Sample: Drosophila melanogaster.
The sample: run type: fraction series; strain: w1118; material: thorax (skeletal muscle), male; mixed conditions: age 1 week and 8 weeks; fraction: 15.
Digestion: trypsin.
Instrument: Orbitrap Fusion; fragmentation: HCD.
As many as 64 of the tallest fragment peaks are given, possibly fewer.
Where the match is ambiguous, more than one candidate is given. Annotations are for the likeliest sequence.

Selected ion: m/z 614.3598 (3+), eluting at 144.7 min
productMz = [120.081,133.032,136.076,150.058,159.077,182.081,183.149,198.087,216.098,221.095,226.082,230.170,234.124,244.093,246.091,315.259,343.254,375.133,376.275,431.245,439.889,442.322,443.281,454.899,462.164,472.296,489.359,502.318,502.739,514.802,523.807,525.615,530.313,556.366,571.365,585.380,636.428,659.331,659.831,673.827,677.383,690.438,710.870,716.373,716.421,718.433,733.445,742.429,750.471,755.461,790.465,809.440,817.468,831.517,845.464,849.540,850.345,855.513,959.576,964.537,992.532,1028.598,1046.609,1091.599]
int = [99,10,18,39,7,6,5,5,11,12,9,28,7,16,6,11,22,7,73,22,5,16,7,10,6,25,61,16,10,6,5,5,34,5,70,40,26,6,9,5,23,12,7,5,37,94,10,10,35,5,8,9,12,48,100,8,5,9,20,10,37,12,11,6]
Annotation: 845.46 = b5 | 120.08 = imm(F) | 376.28 = y1 | 489.36 = y2 | 585.38 = b3 | 992.53 = b6 | 716.42 = b4 | 750.47 = y4 | 230.17 = tag ion | 636.43 = y3 | 472.30 = b2 | 343.25 = b1 | 817.47 = a5 | 315.26 = a1 | 964.54 = a6 | 733.45 = y4-NH3 | 849.54 = y5 | 1091.60 = b7
Putative IDs:
1) (tmt)-IEIMEFVNFLK(tmt) (confidence 99%)
Mods: a TMT 6/10/11-plex tag on the N-terminus and a TMT 6/10/11-plex tag on K11; Chemical formula: C82[13C]8H143N15[15N]2O21S; Theoretical neutral mass: 1840.0574 Da; Precursor error: +0.1 ppm; Share of listed intensity explained: 49%; Cleavages seen: 10 of 10; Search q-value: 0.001; Protein: AFG3 like matrix AAA peptidase subunit 2, isoform A (Afg3l2, Q8T4G5); Position in protein: 338-348; Protein's organism: Drosophila melanogaster; Measured neutral mass: 1840.058 Da; Residues the ladder does not order: none